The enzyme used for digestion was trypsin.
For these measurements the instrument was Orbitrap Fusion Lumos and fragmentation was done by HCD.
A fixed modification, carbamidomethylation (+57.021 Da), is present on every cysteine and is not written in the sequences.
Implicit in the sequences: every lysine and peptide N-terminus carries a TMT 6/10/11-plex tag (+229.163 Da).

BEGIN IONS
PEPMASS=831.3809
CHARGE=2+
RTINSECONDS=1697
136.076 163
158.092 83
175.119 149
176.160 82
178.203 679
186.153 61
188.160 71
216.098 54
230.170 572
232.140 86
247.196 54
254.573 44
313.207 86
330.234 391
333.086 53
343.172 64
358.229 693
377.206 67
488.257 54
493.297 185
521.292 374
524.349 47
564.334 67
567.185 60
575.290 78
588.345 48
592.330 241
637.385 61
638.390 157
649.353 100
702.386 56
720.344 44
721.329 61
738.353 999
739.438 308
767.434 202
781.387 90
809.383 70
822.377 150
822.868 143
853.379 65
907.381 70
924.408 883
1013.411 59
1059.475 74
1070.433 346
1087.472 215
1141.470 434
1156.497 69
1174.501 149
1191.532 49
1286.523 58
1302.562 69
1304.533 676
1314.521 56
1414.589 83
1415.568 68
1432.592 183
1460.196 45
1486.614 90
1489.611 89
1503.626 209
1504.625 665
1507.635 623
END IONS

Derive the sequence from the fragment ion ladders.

The precursor at m/z 831.3809 with charge 2+ has a neutral mass of 1660.747 Da.

y ladder from the C-terminus, baseline water + proton = 19.018:
y1 175.119: +156.101 = R
y2 232.140: +57.021 = G
y4 488.257: +256.117 = tentatively Q + Q
y5 575.290: +87.033 = S
y6 738.353: +163.063 = Y
y7 853.379: +115.026 = D
y8 1013.411: +160.032 = C(+57.02)
y9 1070.433: +57.022 = G
y10 1141.470: +71.037 = A
y11 1304.533: +163.063 = Y
The last y ion falls 357.22 short of MH+, which corresponds to Q with the terminal +229.16

For the b series, read from the N-terminus and start from a proton (1.007):
b1 358.229: +357.222 = Q with the terminal +229.16
b2 521.292: +163.063 = Y
b3 592.330: +71.038 = A
b4 649.353: +57.023 = G
b5 809.383: +160.030 = C(+57.02)
b6 924.408: +115.025 = D
b7 1087.472: +163.064 = Y
b8 1174.501: +87.029 = S
b9 1302.562: +128.061 = Q
From the final b ion to the whole peptide (MH+ minus water): 341.18 = an unassigned stretch

Across the two ladders, b 1302.562 to the complement of y 232.140: 128.06 = Q

Spectrum assigned to QYAGCDYSQQGR (calc. 1660.747 Da).

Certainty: 99%
Matched peaks: y6 738.353, b6 924.408, b1 358.229, y11 1304.533, whole tag 230.170, y10 1141.470, a1 330.234, b2 521.292, y9 1070.433, b3 592.330, b7 1087.472, a2 493.297, Y immonium 136.076, parent-18^2 822.377, b8 1174.501, y1 175.119, parent-17^2 822.868, b4 649.353, a5 781.387, y2 232.140, y1-17 158.092, y5 575.290, a7 1059.475, b5 809.383, b6-17 907.381, b8-18 1156.497, b9 1302.562, a3 564.334, y7 853.379, y3-17 343.172, y6-17 721.329, y8 1013.411, y11-18 1286.523, int(SQ) 216.098, y4 488.257, int(GCD) 333.086, y6-18 720.344